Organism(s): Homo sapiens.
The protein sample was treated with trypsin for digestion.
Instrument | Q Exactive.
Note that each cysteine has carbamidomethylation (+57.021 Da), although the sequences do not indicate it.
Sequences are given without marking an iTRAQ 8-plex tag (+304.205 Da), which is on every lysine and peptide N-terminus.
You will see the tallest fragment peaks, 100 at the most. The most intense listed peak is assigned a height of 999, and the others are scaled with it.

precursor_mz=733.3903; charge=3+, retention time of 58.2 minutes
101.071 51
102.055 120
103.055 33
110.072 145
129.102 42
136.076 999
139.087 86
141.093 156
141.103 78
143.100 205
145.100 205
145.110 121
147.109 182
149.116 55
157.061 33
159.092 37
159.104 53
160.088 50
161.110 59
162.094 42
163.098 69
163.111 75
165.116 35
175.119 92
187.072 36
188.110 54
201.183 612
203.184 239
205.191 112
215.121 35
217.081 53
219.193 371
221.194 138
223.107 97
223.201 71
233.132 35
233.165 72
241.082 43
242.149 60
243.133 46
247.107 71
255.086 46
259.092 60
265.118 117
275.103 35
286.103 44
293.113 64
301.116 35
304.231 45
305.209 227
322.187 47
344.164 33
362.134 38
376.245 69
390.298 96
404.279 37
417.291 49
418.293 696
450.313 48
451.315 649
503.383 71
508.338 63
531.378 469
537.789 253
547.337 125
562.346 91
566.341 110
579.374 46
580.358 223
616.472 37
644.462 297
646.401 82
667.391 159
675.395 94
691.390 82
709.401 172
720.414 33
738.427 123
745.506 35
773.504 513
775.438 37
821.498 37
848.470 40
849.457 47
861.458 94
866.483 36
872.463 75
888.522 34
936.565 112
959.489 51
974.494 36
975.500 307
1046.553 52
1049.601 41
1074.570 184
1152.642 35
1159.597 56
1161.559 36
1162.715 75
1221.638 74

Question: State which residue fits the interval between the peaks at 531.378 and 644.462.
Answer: The residue matching the gap of 113.084 is leucine or isoleucine (L/I), residue mass 113.084.

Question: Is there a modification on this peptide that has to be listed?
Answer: No modifications to list.

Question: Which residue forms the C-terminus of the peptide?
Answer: Lysine, symbol K.

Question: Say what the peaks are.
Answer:
mz,ion
102.06,imm(E)
136.08,imm(Y)
305.21,tag ion
390.30,a1
418.29,b1
451.32,y1
503.38,a2
531.38,b2
562.35,y2-H2O
580.36,y2
616.47,a3
644.46,b3
691.39,y3-H2O
709.40,y3
745.51,a4
773.50,b4
872.46,y4
936.57,b5
959.49,y5
1152.64,b7
1161.56,y7

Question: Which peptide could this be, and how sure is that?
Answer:
  LLLEYTDSSYEEK (confidence 99%)

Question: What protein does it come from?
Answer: Glutathione S-transferase Mu 4 (GSTM4, Q03013), residues 19 to 31 (shared; other genes: 2).